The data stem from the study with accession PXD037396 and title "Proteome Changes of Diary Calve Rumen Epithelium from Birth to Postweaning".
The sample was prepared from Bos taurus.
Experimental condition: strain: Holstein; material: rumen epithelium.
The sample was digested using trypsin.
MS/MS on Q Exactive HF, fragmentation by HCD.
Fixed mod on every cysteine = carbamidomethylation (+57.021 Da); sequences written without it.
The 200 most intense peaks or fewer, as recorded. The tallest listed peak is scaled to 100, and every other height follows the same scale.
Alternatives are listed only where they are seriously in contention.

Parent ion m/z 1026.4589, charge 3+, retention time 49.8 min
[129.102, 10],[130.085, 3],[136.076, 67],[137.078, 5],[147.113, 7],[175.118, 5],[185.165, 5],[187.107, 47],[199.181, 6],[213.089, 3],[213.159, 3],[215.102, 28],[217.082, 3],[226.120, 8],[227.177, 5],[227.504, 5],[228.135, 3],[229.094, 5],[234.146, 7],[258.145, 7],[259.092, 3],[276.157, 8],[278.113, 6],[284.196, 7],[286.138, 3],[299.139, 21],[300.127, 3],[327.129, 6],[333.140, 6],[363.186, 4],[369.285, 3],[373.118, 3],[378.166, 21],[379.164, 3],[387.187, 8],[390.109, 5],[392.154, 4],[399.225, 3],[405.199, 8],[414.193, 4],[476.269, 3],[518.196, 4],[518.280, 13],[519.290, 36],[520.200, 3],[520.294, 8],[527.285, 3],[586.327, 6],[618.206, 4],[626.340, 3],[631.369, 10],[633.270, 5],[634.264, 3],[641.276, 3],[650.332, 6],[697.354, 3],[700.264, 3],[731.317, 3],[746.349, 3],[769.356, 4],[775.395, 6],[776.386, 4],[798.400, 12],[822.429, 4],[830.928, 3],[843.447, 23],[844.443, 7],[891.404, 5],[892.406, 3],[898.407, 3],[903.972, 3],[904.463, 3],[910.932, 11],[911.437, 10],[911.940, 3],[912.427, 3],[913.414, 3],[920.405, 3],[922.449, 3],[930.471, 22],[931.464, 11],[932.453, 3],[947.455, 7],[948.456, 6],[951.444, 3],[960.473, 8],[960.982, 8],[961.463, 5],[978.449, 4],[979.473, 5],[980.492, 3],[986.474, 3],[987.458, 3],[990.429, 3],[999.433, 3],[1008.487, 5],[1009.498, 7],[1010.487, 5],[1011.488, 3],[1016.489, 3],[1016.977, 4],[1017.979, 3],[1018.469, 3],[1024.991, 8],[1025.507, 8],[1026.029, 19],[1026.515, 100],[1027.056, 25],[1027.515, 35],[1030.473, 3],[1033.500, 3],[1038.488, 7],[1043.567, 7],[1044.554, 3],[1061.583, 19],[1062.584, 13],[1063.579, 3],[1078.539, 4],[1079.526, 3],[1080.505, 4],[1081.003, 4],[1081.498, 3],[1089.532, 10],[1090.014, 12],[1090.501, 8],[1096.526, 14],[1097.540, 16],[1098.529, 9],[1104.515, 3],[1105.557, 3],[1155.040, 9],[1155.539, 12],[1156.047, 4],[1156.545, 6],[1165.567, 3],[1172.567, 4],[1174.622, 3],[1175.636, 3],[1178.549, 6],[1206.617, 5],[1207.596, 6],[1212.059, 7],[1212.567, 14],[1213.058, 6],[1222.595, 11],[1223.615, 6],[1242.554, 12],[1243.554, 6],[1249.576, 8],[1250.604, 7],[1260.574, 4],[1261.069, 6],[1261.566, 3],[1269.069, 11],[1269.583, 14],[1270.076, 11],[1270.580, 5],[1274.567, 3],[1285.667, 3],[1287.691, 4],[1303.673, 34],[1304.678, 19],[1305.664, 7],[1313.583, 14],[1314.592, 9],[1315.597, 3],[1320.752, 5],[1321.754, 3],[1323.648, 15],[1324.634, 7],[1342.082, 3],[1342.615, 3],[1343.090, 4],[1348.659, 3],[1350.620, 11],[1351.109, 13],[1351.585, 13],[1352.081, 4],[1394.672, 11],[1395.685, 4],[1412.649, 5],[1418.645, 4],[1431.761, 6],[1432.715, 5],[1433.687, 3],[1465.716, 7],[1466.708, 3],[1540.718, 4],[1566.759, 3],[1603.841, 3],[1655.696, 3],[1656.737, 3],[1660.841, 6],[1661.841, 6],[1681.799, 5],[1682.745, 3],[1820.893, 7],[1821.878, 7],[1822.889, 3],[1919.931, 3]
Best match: DVYYNNMEEVCGGDKPYLSPDILEEK (confident)
Explained intensity: 38%
Bonds covered: 21 of 25
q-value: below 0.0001
Source protein: Atlastin GTPase 3 (ATL3, A0AAA9TZB6)
Protein positions: 442-467
Protein's organism: Bos taurus
Measured neutral mass: 3076.355 Da
Interpreted peaks: 129.102 y1-H2O+; 130.085 y1-NH3+; 136.076 immonium Y; 137.078 immonium Y M+1; 147.113 y1+; 187.107 a2+; 199.181 internal-IL-CO; 213.089 internal-PD; 215.102 b2+; 227.177 internal-IL; 229.094 internal-NN; 258.145 y2-H2O+; 259.092 internal-EE; 276.157 y2+; 278.113 internal-YN; 378.166 b3+; 387.187 y3-H2O+; 390.109 internal-CGGD; 392.154 internal-YNN; 405.199 y3+; 518.280 y4+; 631.369 y5+; 830.928 y15++; 843.447 y7+; 844.443 y7+ M+1; 910.932 y16++; 911.437 y16++ M+1; 911.940 y16++ M+2; 930.471 y8+; 960.473 y17++; 960.982 y17++ M+1; 1016.489 y18-NH3++; 1043.567 y9+; 1080.505 y19-H2O++; 1081.003 y19-H2O++ M+1; 1081.498 y19-H2O++ M+2; 1089.532 y19++; 1155.040 y20++; 1155.539 y20++ M+1; 1156.047 y20++ M+2; 1156.545 y20++ M+3; 1206.617 y10+; 1212.059 y21++; 1212.567 y21++ M+1; 1260.574 y22-NH3++; 1261.069 y22-NH3++ M+1; 1261.566 y22-NH3++ M+2; 1269.069 y22++; 1285.667 y11-H2O+; 1303.673 y11+; 1304.678 y11+ M+1; 1342.082 y23-NH3++; 1350.620 y23++; 1431.761 y12+; 1603.841 y14+; 1660.841 y15+; 1661.841 y15+ M+1; 1820.893 y16+; 1919.931 y17+
Probable second peptide in the scan: VITNQYNNPAGLYSSENISSFNNALESK, charge 3, m/z 1025.50; its peaks: 213.159 b2+; 234.146 y2+; 363.186 y3+; 476.269 y4+; 775.395 y7+; 947.455 b8+; 1009.498 y9+; 1096.526 y10+; 1172.567 b11+; 1323.648 y12+